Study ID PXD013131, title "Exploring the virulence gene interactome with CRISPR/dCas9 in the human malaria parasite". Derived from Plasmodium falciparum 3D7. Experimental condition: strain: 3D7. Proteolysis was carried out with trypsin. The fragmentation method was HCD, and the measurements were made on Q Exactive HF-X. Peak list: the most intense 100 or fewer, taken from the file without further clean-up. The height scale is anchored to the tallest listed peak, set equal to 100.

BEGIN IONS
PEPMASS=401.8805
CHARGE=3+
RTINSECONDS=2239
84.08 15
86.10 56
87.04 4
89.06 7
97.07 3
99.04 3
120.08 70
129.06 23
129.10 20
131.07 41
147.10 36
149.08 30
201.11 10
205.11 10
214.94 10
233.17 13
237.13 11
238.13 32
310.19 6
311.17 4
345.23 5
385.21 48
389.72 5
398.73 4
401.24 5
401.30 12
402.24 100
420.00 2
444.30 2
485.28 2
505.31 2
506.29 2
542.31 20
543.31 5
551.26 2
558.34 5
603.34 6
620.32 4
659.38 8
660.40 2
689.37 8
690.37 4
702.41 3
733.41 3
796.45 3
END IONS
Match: FPYHTNVIGR (confidence 99%)
Elemental formula: C56H82N16O14
Precursor error: +0.0 ppm
Explained intensity: 24%
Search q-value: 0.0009
Protein match: Sphingomyelin phosphodiesterase (PF3D7_1238600, Q8I537)
Observed mass: 1202.620 Da
Stretches of unproven order: F1-Y3, I8-R10
Fragment assignments: 120.08 immonium F, 86.10 immonium L/I, 659.38 y6, 558.34 y5, 345.23 y3, 389.72 y7-H2O(2+), 398.73 y7(2+), 796.45 y7, 444.30 y4